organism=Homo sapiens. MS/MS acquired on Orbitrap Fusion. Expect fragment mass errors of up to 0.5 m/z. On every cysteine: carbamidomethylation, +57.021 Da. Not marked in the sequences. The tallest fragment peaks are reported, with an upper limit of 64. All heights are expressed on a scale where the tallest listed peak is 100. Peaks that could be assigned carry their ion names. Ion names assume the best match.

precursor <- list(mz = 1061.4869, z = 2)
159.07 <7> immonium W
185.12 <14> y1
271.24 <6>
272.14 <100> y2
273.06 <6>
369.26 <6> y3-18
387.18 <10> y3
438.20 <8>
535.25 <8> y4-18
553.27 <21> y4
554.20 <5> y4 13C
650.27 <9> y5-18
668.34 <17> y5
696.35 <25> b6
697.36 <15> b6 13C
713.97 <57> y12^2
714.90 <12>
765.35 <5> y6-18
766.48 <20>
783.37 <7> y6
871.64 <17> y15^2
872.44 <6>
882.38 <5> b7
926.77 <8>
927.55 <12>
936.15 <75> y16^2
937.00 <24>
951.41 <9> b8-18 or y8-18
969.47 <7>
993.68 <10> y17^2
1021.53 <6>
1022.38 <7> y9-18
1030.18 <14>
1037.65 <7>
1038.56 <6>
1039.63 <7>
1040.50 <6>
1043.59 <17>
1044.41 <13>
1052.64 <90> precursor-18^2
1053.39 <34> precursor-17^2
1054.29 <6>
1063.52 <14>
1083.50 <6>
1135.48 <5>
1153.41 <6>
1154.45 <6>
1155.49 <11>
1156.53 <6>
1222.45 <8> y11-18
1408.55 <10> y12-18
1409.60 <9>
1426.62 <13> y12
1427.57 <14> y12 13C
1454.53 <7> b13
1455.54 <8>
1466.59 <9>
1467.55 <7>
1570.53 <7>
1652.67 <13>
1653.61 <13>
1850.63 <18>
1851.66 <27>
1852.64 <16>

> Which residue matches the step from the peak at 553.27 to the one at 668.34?
The step is 115.07; aspartate (D) has residue mass 115.03 and matches it.

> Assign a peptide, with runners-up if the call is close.
K[Label:13C(6)15N(2)]DELSDWSLAGEDDR[Label:13C(6)15N(4)]DSR[Label:13C(6)15N(4)]
How sure: firm, 99%

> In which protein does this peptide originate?
RNA-binding protein FXR1 (FXR1, P51114), residues 416 to 433.

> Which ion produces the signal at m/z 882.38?
The signal at m/z 882.38 corresponds to b7, namely the first 7 residues (KDELSDW), charge 1+.

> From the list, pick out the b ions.
b6, b7 and b13.